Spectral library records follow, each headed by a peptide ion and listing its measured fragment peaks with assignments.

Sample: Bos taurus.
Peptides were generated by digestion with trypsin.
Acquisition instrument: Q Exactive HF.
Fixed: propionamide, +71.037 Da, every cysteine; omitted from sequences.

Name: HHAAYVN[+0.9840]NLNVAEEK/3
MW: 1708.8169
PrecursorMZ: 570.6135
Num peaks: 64
129.102 8 y1-H2O
130.086 5 y1-NH3
136.076 41 Imm-Y
147.112 13 y1
185.056 6
186.124 6 int. NV-CO
200.139 5 int. NL-CO
201.087 4 int. AE
202.083 7 int. N[+0.9840]N-CO
209.103 8 b4 2+
214.119 9 int. NV
228.134 8 int. NL
230.078 22 int. N[+0.9840]N
235.144 5
240.135 4
258.099 8
258.144 11 y2-H2O
275.125 37 b2
276.156 16 y2
276.638 12
280.139 4 int. HAA
285.155 5 int. NVA
290.634 9 b5 2+
308.134 9
326.171 11
328.151 15 b3-H2O
329.148 6 int. VN[+0.9840]N
330.131 5 int. AEE
346.161 10 b3
387.187 14 y3-H2O
397.681 4 b7 2+
405.199 10 y3
414.200 4 int. NVAE
417.199 43 b4
440.180 5
442.279 14
443.205 8 int. HAAY
446.193 7 b8-NH3 2+
454.703 10 b8 2+
476.235 48 y4
476.310 4
511.248 6 b9 2+
552.269 20 a5
552.357 4
556.274 4
562.250 5 b5-H2O
575.302 32 y5
580.157 4
580.262 100 b5
651.333 9 a6
672.323 10 y6-NH3
679.330 34 b6
689.346 55 y6
700.321 5
781.369 4
794.349 4
802.431 27 y7
890.390 9 b8-H2O
908.398 27 b8
916.470 10 y8
986.482 4
997.447 4
1014.470 10 y9-NH3
1031.500 34 y9
Confidence: 0.99